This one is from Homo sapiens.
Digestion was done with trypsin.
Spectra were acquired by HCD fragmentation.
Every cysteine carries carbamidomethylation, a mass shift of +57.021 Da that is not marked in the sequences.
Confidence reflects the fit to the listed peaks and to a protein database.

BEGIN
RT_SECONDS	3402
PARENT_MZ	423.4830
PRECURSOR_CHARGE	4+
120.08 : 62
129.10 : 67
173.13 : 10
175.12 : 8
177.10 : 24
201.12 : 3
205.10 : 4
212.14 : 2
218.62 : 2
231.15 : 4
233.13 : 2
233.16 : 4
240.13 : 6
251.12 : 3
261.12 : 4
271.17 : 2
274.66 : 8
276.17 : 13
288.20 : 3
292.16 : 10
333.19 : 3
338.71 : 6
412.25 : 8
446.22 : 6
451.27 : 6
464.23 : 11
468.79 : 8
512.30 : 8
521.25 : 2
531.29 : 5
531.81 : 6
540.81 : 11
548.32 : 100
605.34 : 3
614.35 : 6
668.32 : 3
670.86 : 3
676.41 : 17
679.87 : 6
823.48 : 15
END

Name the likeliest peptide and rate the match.
GFKMFGSLFKPYIR
P(correct): 99%

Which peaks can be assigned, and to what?
120.08 [imm(F)], 173.13 [internal SL-28], 175.12 [y1], 177.10 [a2], 201.12 [internal SL], 205.10 [b2], 233.13 [internal PY-28], 261.12 [internal PY], 271.17 [y2-17], 274.66 [y4^2], 276.17 [internal FK], 288.20 [y2], 333.19 [b3], 338.71 [y5^2], 412.25 [y6^2], 446.22 [b4-18], 451.27 [y3], 464.23 [b4], 468.79 [y7^2], 512.30 [y8^2], 531.29 [y4-17], 531.81 [y9-18^2], 540.81 [y9^2], 548.32 [y4], 605.34 [y10-18^2], 614.35 [y10^2], 668.32 [b6], 670.86 [y11-18^2], 676.41 [y5], 679.87 [y11^2], 823.48 [y6]